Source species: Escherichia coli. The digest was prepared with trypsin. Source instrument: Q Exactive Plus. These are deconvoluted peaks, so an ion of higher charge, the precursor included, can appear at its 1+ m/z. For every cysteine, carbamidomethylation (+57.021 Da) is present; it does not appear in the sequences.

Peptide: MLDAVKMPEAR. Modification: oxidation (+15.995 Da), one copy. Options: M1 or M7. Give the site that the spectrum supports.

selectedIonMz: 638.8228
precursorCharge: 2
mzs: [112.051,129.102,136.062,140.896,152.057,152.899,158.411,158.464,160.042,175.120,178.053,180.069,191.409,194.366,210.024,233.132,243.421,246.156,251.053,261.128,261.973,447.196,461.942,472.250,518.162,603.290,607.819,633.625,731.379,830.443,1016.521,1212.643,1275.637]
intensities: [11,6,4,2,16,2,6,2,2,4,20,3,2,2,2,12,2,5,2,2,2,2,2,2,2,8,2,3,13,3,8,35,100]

It is on M1, making the peptide M[Oxidation]LDAVKMPEAR. Evidence: y5+ at 603.290, y6+ at 731.379 and y9+ at 1016.521. Fits M1. Does not fit M7.

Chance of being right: 0.99
What each peak is:
175.120,y1+
246.156,y2+
472.250,y4+
603.290,y5+
731.379,y6+
830.443,y7+
1016.521,y9+
261.128,b2+
447.196,b4+
233.132,a2+